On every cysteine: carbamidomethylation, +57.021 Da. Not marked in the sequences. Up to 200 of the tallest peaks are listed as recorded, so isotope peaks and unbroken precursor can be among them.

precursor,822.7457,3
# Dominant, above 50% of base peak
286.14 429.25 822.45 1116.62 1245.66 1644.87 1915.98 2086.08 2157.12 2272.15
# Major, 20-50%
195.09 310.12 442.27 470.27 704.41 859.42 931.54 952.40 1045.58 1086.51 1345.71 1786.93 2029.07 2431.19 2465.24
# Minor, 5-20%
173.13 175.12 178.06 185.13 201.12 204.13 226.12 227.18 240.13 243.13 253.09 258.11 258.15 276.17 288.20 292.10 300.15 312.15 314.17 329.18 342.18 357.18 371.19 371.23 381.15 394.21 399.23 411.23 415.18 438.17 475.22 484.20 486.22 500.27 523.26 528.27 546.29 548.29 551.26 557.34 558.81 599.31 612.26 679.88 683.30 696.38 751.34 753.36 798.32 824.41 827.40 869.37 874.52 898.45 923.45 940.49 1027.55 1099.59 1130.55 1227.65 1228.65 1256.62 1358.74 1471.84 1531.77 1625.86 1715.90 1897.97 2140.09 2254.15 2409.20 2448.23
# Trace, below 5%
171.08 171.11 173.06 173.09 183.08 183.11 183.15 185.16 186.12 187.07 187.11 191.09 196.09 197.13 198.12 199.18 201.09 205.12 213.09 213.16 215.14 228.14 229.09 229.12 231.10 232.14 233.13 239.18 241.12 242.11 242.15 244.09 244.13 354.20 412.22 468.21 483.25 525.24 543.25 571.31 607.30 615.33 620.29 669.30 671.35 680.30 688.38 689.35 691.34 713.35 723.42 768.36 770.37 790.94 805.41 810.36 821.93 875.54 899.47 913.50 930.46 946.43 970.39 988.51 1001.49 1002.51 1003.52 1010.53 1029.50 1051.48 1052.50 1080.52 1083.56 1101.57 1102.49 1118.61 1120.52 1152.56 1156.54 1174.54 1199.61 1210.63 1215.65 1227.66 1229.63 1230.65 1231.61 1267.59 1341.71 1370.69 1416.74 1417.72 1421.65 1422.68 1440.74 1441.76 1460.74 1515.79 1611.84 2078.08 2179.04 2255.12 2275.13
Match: GHDAGIEAALADKVTAERDEELR (99%)
Modifications: none; Formula: C102H168N32O39; Mass error: +0.3 ppm; Explained intensity: 36%; Backbone bonds with an ion: 15 of 22; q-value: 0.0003; Taxon: Streptomyces rimosus; Neutral mass: 2465.215 Da; Order not fixed by the main ion series: K13-D19
Annotated peaks: y1 at 175.12 | b2 at 195.09 | b2 iso1 at 196.09 | internal AGI at 242.15 | internal DAG at 244.09 | y2 at 288.20 | b3-H2O at 292.10 | internal GIE at 300.15 | b3 at 310.12 | internal IEA at 314.17 | internal DAGI at 357.18 | internal AGIE at 371.19 | b4 at 381.15 | b5 at 438.17 | a6 at 523.26 | y4 at 546.29 | b6 at 551.26 | b7 at 680.30 | b8 at 751.34 | y10-H2O at 1199.61 | b13-H2O at 1231.61 | y11 at 1345.71 | y12 at 1460.74 | y13 at 1531.77 | y14 at 1644.87 | y15 at 1715.90 | y16 at 1786.93 | y17-H2O at 1897.97 | y17 at 1915.98 | y18 at 2029.07 | y19 at 2086.08 | y20-NH3 at 2140.09 | y20 at 2157.12 | b21 at 2179.04 | y21-H2O at 2254.15 | y21-NH3 at 2255.12 | y21 at 2272.15 | y22 at 2409.20

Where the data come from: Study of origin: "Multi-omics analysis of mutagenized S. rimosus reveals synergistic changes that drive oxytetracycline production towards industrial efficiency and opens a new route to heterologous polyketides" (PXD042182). Source organism: Streptomyces rimosus subsp. rimosus. Experimental condition: material: cells. The digest was prepared with trypsin. Mass spectrometer: Q Exactive HF. Peaks come from MaxQuant's processed lists, in which most multiply charged fragments are given as 1+.